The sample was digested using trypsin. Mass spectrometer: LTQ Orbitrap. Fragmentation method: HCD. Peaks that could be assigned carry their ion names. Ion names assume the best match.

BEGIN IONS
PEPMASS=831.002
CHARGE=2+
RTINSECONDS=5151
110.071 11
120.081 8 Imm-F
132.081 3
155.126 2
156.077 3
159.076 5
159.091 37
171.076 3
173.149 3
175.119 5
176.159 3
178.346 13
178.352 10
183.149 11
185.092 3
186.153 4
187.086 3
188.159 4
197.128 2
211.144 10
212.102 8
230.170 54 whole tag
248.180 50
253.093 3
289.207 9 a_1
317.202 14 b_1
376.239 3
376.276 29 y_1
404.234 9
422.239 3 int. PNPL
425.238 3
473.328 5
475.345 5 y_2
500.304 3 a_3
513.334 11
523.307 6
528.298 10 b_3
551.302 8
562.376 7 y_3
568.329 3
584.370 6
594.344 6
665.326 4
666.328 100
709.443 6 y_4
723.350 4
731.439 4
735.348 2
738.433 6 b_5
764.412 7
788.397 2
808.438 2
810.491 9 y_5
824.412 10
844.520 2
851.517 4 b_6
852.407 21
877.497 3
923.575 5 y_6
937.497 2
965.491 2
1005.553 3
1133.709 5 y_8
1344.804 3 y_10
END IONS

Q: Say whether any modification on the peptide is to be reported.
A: Yes, it bears a TMT 6/10/11-plex tag on the N-terminus and a TMT 6/10/11-plex tag on K11.

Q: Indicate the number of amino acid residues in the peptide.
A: It contains 11 residues.

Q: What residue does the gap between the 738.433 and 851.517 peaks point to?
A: The spacing comes out at 113.084. That corresponds to leucine or isoleucine (L/I), residue mass 113.084.

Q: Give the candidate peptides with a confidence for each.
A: [+229.1629]-SPNPLLTFSVK[+229.1629]
Assignment confidence: 99%